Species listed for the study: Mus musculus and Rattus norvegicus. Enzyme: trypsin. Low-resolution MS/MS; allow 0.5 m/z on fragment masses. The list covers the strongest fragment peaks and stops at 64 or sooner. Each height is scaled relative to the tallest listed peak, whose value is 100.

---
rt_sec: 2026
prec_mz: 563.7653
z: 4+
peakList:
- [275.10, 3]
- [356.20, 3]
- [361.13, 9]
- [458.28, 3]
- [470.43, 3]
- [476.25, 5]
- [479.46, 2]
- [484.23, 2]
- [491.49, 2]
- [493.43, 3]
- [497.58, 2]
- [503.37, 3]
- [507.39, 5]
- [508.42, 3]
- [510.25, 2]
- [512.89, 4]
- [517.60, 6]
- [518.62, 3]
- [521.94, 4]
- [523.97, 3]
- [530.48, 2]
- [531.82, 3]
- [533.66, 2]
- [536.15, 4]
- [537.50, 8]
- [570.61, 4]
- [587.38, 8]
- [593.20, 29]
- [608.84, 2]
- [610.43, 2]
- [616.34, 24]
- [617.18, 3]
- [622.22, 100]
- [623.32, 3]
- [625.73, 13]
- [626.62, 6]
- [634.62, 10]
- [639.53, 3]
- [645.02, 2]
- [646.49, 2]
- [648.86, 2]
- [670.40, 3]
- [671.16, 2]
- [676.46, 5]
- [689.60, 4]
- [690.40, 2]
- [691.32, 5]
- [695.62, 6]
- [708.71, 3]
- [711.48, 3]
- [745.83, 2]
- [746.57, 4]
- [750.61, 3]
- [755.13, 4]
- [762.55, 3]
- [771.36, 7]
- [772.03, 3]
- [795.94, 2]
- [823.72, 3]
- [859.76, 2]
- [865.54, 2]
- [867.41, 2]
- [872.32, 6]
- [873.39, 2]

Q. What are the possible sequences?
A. (-17.03)-QGGYSMHQLQGNKEYGSEKK - 99%

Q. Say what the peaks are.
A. a4 = 361.13 | b5 = 476.25 | y15-H2O+++ or y15-NH3+++ = 587.38 | y15+++ = 593.20 | y16-H2O+++ or y16-NH3+++ = 616.34 | y16+++ = 622.22 | y11-H2O++ or y11-NH3++ = 625.73 | y11++ = 634.62 | y6 = 711.48 | b8 = 872.32 | b8 M+1 = 873.39